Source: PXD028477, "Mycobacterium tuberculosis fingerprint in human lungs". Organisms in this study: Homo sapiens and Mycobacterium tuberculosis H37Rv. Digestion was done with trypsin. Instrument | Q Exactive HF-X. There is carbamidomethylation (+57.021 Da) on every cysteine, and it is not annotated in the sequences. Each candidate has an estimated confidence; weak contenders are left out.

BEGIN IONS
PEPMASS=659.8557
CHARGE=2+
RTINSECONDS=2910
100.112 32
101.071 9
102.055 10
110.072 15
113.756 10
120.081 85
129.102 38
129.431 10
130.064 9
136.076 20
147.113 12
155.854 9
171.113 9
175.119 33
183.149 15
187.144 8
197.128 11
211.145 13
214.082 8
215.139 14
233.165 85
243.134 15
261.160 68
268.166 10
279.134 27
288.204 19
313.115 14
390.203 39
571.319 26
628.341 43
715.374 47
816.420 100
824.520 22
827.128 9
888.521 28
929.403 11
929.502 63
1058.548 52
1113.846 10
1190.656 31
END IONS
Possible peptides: {"FLEITSGPGELR": "high, 99%"}
Modifications: none
Formula: C59H95N15O19
Cleavages seen: 8 of 11
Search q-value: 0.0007
Protein: Mce-family protein Mce4B (mce4B, I6X7G8)
Species: Mycobacterium tuberculosis
Residues whose order the peaks leave open: F1-L2, P8-E10
Fragment assignments: 175.12: y1; 288.20: y2; 571.32: y5; 628.34: y6; 715.37: y7; 816.42: y8; 929.50: y9; 1058.55: y10; 261.16: b2; 390.20: b3; 233.17: a2; 187.14: internal IT-CO; 197.13: internal IT-H2O; 215.14: internal IT; 243.13: internal LE; 102.06: E immonium; 120.08: F immonium